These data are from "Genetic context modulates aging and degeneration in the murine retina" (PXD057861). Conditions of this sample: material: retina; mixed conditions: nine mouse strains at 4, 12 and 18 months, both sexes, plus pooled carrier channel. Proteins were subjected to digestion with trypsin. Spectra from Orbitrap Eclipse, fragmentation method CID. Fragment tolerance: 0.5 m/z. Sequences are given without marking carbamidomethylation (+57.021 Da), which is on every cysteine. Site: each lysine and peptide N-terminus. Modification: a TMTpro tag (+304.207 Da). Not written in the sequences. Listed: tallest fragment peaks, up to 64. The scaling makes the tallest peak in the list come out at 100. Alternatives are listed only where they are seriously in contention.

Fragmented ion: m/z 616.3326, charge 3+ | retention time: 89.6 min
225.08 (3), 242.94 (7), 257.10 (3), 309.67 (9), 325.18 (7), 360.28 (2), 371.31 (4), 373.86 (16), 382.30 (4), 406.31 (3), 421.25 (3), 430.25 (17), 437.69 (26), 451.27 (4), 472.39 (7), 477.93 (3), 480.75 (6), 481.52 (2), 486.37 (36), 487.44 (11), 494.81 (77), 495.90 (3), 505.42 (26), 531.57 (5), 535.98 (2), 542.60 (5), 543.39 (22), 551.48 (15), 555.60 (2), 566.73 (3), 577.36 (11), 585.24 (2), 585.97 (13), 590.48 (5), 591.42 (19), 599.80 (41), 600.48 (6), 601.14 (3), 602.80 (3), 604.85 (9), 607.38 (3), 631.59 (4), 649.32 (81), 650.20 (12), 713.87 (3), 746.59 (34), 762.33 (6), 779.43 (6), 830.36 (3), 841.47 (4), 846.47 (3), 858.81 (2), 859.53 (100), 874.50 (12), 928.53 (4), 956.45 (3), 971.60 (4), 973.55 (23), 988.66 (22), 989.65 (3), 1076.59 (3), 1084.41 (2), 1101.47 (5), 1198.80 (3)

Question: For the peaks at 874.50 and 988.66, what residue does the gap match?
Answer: That is a gap of 114.16, so it matches asparagine (N) (residue mass 114.04).

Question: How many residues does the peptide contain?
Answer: Its length is 13 residues.

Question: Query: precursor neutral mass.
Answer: Evaluating 3 × (m/z − 1.00728) gives 1845.976 Da.

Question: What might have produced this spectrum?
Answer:
1. TVLQQNPIPMMDR | 99%

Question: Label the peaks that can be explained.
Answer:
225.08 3 n/a
242.94 7 n/a
257.10 3 n/a
309.67 9 n/a
325.18 7 y5++
360.28 2 n/a
371.31 4 n/a
373.86 16 b4++
382.30 4 n/a
406.31 3 b1+
421.25 3 y3+
430.25 17 y7++
437.69 26 n/a
451.27 4 n/a
472.39 7 n/a
477.93 3 n/a
480.75 6 n/a
481.52 2 n/a
486.37 36 n/a
487.44 11 n/a
494.81 77 b6++
495.90 3 n/a
505.42 26 b2+
531.57 5 n/a
535.98 2 n/a
542.60 5 n/a
543.39 22 b7++
551.48 15 y9++
555.60 2 n/a
566.73 3 n/a
577.36 11 n/a
585.24 2 n/a
585.97 13 n/a
590.48 5 a3+
591.42 19 n/a
599.80 41 b8++
600.48 6 n/a
601.14 3 n/a
602.80 3 n/a
604.85 9 n/a
607.38 3 n/a
631.59 4 n/a
649.32 81 y5+
650.20 12 y5+ 13C
713.87 3 n/a
746.59 34 b4+
762.33 6 n/a
779.43 6 n/a
830.36 3 n/a
841.47 4 y7-H2O+
846.47 3 n/a
858.81 2 n/a
859.53 100 y7+
874.50 12 b5+
928.53 4 n/a
956.45 3 n/a
971.60 4 b6-NH3+
973.55 23 y8+
988.66 22 b6+
989.65 3 b6+ 13C
1076.59 3 n/a
1084.41 2 n/a
1101.47 5 n/a
1198.80 3 b8+

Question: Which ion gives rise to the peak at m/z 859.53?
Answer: Peak at m/z 859.53, assigned y7+: the last 7 residues (PIPMMDR), charge 1+.